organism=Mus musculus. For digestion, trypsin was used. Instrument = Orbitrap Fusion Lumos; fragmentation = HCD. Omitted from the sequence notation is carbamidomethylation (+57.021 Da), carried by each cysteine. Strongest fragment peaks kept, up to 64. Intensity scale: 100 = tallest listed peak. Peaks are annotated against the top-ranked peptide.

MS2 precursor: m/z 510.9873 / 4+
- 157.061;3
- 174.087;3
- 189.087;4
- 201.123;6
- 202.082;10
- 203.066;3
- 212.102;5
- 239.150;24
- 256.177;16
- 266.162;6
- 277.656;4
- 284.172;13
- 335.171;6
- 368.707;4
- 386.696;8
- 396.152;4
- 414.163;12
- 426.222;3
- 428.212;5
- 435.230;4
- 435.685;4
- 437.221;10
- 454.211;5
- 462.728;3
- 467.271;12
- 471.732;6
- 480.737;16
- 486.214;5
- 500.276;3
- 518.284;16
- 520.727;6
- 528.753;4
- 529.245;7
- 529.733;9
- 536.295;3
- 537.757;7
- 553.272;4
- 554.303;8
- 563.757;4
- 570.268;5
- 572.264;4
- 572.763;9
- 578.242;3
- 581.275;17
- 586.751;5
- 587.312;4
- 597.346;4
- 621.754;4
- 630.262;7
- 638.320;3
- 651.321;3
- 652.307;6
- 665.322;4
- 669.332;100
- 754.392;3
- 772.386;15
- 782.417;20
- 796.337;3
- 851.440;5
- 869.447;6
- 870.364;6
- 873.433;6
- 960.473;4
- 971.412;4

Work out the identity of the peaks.
174.087 = internal NS-CO | 189.087 = internal ST | 201.123 = internal LS | 202.082 = internal NS | 203.066 = internal SD | 212.102 = internal PN | 239.150 = b2-NH3 | 256.177 = b2 | 266.162 = y2-H2O | 277.656 = b5²⁺ | 284.172 = y2 | 335.171 = b6²⁺ | 386.696 = y7-H3PO4²⁺ | 414.163 = internal PNSD | 426.222 = b8-H2O²⁺ | 435.230 = b8²⁺ | 435.685 = y7²⁺ | 437.221 = y8-H3PO4²⁺ | 467.271 = b4 | 480.737 = y9-H3PO4²⁺ | 486.214 = y8²⁺ | 500.276 = y4-H2O | 518.284 = y4 | 536.295 = b5-H2O | 537.757 = y10-H3PO4²⁺ | 554.303 = b5 | 581.275 = y11-H3PO4²⁺ | 586.751 = y10²⁺ | 587.312 = y5-H3PO4 | 621.754 = y11-NH3²⁺ | 630.262 = y11²⁺ | 651.321 = b6-H2O | 652.307 = b6-NH3 | 669.332 = b6 | 772.386 = y7-H3PO4 | 782.417 = b7 | 851.440 = b8-H2O | 869.447 = b8 | 870.364 = y7 | 873.433 = y8-H3PO4 | 960.473 = y9-H3PO4 | 971.412 = y8

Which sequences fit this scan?
VRPNSDLSNSTGQS(+79.97)PHHK [99%]

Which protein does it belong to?
MAP/microtubule affinity-regulating kinase 3 (Mark3, Q03141), residues 387 to 404.

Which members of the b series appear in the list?
b2, b4, b5, b6, b7 and b8.

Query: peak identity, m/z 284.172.
m/z 284.172 corresponds to y2, i.e. the last 2 residues (HK), charge 1+.

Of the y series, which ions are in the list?
y2, y4, y7, y8, y10 and y11.